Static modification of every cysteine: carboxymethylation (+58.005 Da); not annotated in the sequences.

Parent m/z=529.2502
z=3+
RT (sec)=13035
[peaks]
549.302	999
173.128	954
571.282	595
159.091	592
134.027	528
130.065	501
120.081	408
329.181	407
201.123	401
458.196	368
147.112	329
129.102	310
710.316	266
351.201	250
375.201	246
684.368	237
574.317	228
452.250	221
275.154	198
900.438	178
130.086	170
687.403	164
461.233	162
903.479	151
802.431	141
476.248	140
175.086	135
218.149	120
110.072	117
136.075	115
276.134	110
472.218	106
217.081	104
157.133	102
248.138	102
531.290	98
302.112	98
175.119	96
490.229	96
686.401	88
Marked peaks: y1 = 147.112; y3 = 351.201; y4 = 452.250; y5 = 549.302; y5²⁺ = 275.154; y6 = 710.316; b2 = 201.123; b3 = 329.181; b4 = 476.248; y1-H2O = 129.102; y1-NH3 = 130.086; y5-H2O = 531.290; a2 = 173.128; internal QF-CO = 248.138; internal QF = 276.134; internal DW = 302.112; internal QFV = 375.201; internal QFVD = 490.229; immonium F = 120.081; immonium W = 159.091
Top hit: SIQFVDWCPTGFK (0.99)
Modified residues: only the fixed ones
Formula: C74H104N16O21S
Theoretical neutral mass: 1584.7283 Da
Precursor error: +0.3 ppm
Bonds covered: 8 of 12
Order not fixed by the main ion series: S1-I2, V5-W7, G11-F12

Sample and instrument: Species listed for the study: Callithrix jacchus and Mus musculus. Sample details: health: normal; time: adult; extract: postsynaptic density fraction. Proteins were cut into peptides with trypsin. Instrument: Q Exactive HF-X, HCD.